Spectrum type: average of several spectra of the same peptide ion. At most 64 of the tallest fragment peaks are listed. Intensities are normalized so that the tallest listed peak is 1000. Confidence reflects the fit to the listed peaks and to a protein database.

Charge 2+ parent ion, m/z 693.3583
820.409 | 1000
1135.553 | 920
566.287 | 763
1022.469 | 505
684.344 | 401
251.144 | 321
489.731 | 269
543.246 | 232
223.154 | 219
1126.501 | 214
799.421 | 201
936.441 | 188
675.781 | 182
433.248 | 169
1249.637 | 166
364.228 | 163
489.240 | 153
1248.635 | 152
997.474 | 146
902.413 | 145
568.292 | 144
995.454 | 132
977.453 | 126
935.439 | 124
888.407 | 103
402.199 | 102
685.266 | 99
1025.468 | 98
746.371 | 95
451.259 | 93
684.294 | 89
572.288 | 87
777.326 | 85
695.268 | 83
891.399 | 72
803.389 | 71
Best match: HLLSDPTGSSMIK (confidence 99%)
Monoisotopic mass: 1384.7021 Da | Explained intensity: 73% | Bonds covered: 7 of 12
Peaks accounted for:
m/z 820.409: y8
m/z 935.439: y9 +D
m/z 1022.469: y10 +S
m/z 1135.553: y11 +L
m/z 1248.635: y12 +L
m/z 251.144: b2 +HL
m/z 364.228: b3 +L
m/z 451.259: b4 +S
m/z 566.287: b5 +D
m/z 995.454: b10
m/z 1126.501: b11 +M
m/z 433.248: b4-H2O
m/z 746.371: b7-H2O
m/z 803.389: b8-H2O
m/z 402.199: b8-H2O²⁺
m/z 977.453: b10-H2O
m/z 489.240: b10-H2O²⁺
m/z 223.154: a2
m/z 684.344: prec-H2O²⁺
m/z 1249.637: y12 13C

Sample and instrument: Species sampled: Zea mays. The experiment used CID for fragmentation.